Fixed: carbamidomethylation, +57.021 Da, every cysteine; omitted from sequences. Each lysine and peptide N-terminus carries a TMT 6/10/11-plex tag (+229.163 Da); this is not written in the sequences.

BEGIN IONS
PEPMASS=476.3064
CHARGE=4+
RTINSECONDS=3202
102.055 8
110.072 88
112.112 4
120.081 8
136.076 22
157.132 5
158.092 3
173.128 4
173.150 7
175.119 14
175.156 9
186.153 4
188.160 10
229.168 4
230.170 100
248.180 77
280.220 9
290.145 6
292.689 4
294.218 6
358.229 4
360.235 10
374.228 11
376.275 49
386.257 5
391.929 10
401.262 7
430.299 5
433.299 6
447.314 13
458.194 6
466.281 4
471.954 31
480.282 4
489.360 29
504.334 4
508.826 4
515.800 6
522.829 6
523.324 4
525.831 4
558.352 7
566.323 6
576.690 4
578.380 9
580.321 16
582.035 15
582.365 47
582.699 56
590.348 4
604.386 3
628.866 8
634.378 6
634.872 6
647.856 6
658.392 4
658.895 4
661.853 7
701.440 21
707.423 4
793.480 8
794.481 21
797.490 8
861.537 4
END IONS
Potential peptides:
1. KCPKPDLK [99%]
Molecular formula: C75[13C]16H156N16[15N]4O20S
Calculated monoisotopic mass: 1901.1944 Da
Matched intensity: 30%
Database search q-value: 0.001
From protein: Coagulation factor XIII B chain (F13B, Q2TBQ1)
Organism: Bos taurus
Precursor neutral mass: 1901.196 Da
Fragment annotation: 230.170 -> tag ion; 376.275 -> y1; 471.954 -> b6+++; 489.360 -> y2; 701.440 -> y4; 578.380 -> y6++; 401.262 -> b4+++; 294.218 -> b1++; 658.895 -> y7++ iso1; 658.392 -> y7++; 707.423 -> b6++; 604.386 -> y3

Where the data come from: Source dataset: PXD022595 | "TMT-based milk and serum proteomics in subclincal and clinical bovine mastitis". Sample origin: Bos taurus. The peptides come from proteins digested with trypsin. Instrument = Q Exactive.